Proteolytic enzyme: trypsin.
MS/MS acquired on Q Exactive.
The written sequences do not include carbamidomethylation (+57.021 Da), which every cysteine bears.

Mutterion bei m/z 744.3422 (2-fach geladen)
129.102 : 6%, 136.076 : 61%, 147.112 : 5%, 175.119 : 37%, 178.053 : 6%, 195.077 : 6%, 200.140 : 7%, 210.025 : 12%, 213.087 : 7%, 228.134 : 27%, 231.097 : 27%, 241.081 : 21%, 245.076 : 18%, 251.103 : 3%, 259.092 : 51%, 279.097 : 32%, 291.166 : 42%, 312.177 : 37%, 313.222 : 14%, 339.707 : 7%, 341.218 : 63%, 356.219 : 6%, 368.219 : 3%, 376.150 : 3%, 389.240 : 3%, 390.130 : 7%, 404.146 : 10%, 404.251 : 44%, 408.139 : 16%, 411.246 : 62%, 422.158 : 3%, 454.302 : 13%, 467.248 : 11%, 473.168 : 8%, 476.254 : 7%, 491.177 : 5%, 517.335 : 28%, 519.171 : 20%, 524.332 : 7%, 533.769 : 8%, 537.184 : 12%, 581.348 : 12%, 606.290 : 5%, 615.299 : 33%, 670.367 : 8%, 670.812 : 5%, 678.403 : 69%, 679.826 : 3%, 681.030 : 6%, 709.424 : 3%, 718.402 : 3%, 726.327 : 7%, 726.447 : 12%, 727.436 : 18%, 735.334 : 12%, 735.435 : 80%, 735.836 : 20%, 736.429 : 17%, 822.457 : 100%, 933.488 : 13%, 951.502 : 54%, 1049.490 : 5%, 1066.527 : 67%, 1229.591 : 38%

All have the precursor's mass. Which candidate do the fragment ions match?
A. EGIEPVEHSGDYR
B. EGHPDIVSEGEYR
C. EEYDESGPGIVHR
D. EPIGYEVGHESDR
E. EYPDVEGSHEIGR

Option C, EEYDESGPGIVHR.

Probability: 99%
Peak labels: 136.08 is immonium Y | 175.12 is y1 | 231.10 is a2 | 241.08 is b2-H2O | 245.08 is internal-DE | 251.10 is internal-YD-CO | 259.09 is b2 | 279.10 is internal-YD | 312.18 is y2 | 339.71 is y6(2+) | 368.22 is y7(2+) | 390.13 is internal-EYD-H2O | 404.15 is b3-H2O | 408.14 is internal-EYD | 411.25 is y3 | 422.16 is b3 | 467.25 is y9-H2O(2+) | 476.25 is y9(2+) | 519.17 is b4-H2O | 524.33 is y4 | 533.77 is y10(2+) | 537.18 is b4 | 581.35 is y5 | 606.29 is y11-H2O(2+) | 615.30 is y11(2+) | 670.81 is y12-H2O(2+) | 678.40 is y6 | 679.83 is y12(2+) | 718.40 is y7-NH3 | 735.33 is precursor-H2O(2+) | 735.44 is y7 | 735.84 is precursor-NH3(2+) | 822.46 is y8 | 933.49 is y9-H2O | 951.50 is y9 | 1049.49 is y10-NH3 | 1066.53 is y10 | 1229.59 is y11